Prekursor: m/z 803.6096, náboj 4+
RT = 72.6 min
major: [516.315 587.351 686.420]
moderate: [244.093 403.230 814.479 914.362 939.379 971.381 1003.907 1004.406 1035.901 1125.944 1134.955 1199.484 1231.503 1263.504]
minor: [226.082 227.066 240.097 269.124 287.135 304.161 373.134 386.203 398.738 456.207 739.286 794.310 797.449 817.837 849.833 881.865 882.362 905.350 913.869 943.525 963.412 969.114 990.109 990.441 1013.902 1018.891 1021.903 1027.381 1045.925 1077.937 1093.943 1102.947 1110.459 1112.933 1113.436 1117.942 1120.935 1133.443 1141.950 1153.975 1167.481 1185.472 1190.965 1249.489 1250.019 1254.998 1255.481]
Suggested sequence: DQEM[+15.9949]NYEESRREQDDEPTEQVAIVER
Confidence: 90%
Mods: oxidation on M4
Formula: C129H203N39O55S
Theoretical neutral mass: 3210.4007 Da
Share of listed intensity explained: 72%
Backbone bonds with an ion: 12 of 25
Source protein: Vitellogenin-6 (vit-6, P18948)
Residues: 1539-1564
Protein's organism: Caenorhabditis elegans
Stretches of unproven order: D1-Q2, M4-D14, P17-T18, E25-R26
Assigned peaks:
b2-H2O	226.082
b2-NH3	227.066
b2	244.093
y2-NH3	287.135
y2	304.161
b3	373.134
y3-NH3	386.203
y7-H2O++	398.738
y3	403.230
int. PTEQ	456.207
y4	516.315
y5	587.351
y6	686.420
y7-NH3	797.449
y7	814.479
b14-NH3++	905.350
b14++	913.869
y8	943.525
b15++	971.381
y24+++	990.109
y24+++ isotope	990.441
b16-NH3++	1027.381
b16++	1035.901
b18-H2O++	1125.944
b18++	1134.955
b19-NH3++	1190.965
b19++	1199.484
b20-NH3++	1254.998
b20++	1263.504

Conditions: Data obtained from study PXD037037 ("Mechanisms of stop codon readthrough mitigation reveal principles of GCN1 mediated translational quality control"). Organisms in this study: Caenorhabditis elegans and Homo sapiens. Enzyme used for proteolysis: trypsin. The mass spectrometer used was Q Exactive HF, with HCD as the fragmentation method.